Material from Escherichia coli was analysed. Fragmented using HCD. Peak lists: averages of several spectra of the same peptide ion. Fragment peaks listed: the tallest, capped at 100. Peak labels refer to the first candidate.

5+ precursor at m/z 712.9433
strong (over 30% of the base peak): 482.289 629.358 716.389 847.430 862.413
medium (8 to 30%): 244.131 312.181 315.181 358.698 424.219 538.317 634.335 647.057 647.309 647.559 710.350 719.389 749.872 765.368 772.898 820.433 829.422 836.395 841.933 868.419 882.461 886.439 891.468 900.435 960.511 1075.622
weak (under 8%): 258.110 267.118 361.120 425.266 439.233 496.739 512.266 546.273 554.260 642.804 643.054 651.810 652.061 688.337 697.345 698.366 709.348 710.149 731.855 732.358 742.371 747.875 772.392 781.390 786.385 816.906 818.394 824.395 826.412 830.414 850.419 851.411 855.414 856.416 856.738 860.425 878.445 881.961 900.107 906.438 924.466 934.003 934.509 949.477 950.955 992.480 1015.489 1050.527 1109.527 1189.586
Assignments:
716.389 y(6)+
847.430 y(7)+
482.289 y(4)+
629.358 y(5)+
358.698 y(6)++
312.181 y(2)+
315.181 y(5)++
424.219 y(7)++
960.511 y(8)+
688.337 b(12)++
709.348 b(19)+++
425.266 y(3)+
781.390 b(14)++
924.466 b(17)++
856.416 b(8)+ isotope
816.906 b(15)++
496.739 b(9)++
732.358 b(13)++ isotope
855.414 b(8)+
1189.586 y(10)+
742.371 b(20)+++
851.411 b(16)-H2O++
860.425 b(16)++
731.855 b(13)++
554.260 b(5)+
439.233 b(4)+
546.273 b(10)++
Peptide call: E[Glu->pyro-Glu]QKADMVAHVFHSVASKYDVM[Oxidation]NDLMSFGIHR, probability 0.99
Modifications: cyclisation to pyroglutamate on E1 and oxidation on M21 | Molecular formula: C156H238N44O46S3 | Bonds covered: 21 of 30